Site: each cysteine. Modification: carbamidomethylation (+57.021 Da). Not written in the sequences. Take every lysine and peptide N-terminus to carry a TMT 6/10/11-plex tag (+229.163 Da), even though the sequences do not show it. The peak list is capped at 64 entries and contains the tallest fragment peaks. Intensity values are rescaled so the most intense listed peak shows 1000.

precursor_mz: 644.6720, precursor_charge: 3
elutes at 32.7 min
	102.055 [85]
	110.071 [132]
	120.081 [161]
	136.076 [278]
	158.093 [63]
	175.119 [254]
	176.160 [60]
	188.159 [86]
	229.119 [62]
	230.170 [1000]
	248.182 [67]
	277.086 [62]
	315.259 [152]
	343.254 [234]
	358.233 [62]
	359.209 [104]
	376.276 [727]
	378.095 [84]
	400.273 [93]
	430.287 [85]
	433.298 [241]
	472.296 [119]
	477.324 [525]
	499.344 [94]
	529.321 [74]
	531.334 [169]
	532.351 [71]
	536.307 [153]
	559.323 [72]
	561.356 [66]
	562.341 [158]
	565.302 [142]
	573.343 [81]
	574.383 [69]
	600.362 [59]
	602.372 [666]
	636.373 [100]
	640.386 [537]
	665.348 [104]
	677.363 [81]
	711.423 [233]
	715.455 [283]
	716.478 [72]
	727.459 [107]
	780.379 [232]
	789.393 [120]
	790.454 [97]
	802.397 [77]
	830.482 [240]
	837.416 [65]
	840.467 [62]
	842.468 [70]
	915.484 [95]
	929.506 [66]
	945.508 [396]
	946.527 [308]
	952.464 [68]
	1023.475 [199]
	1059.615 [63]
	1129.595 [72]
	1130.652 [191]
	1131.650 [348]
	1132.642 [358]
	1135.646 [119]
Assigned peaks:
* 376.28 = y1
* 477.32 = y2
* 640.39 = y3
* 711.42 = y4
* 840.47 = y5
* 343.25 = b1
* 430.29 = b2
* 531.33 = b3
* 602.37 = b4
* 715.46 = b5
* 830.48 = b6
* 945.51 = b7
* 315.26 = a1
* 229.12 = int ID
* 277.09 = int M(+15.99)E
* 378.10 = int DDM(+15.99)
* 102.06 = immonium E
* 136.08 = immonium Y
* 230.17 = whole tag
Interpretation: ISTAIDDM(+15.99)EAYTK [0.99]
Calculated monoisotopic mass: 1930.9963 Da
Mass error: -1.1 ppm
Backbone bonds with an ion: 12 of 12
From protein: Deoxynucleoside triphosphate triphosphohydrolase SAMHD1 (SAMHD1, Q9Y3Z3)
Location: 409-421
Taxon: Homo sapiens
Stretches of unproven order: none

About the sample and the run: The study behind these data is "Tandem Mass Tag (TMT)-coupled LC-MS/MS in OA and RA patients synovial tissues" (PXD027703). The sample was sourced from Homo sapiens. Synovial tissue lysed in SDT buffer (SDS, Tris, DTT), trypsin digestion, TMT labelling, high pH reversed-phase fractionation into fractions, LC-MS/MS on Q Exactive. Conditions of this sample: run type: fraction series; material: synovial tissue; mixed groups: rheumatoid arthritis pools and osteoarthritis pools; extract: high pH reversed-phase peptide fraction. Cleavage enzyme: trypsin. Acquired on Q Exactive with HCD.